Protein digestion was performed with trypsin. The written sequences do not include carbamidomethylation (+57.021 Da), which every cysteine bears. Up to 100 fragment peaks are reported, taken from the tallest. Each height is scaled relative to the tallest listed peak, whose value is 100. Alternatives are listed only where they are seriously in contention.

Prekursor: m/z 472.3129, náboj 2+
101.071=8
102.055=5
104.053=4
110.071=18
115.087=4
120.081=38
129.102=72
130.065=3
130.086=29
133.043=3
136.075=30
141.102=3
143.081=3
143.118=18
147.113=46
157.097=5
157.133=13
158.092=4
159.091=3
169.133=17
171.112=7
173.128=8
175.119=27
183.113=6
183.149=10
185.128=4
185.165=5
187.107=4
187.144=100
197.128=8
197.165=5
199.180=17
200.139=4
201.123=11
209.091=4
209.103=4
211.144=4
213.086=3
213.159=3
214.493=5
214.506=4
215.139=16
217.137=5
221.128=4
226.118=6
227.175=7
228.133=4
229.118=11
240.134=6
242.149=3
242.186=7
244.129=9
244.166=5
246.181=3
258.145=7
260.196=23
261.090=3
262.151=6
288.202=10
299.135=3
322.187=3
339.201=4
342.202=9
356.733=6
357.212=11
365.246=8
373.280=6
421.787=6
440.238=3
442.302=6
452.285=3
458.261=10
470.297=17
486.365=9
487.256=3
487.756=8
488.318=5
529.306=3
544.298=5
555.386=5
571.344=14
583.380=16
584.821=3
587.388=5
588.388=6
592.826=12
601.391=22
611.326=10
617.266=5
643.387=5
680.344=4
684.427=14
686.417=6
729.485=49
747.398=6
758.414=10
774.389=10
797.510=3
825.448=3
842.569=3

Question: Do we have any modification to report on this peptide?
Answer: No, there is none to report.

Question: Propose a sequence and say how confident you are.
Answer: TLKDIILK
ID confidence: 0.99

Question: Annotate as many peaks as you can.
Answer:
y1-H2O	129.102
y1-NH3	130.086
y1	147.113
a2	187.144
b2-H2O	197.128
b2	215.139
y2-H2O	242.186
y2	260.196
internal DII	342.202
y6-NH3 2+	356.733
internal LKD	357.212
y6 2+	365.246
y3	373.280
y7 2+	421.787
b4	458.261
internal LKDI	470.297
y4	486.365
b5	571.344
y5-H2O	583.380
y5	601.391
b6	684.427
y6	729.485
b7	797.510
y7	842.569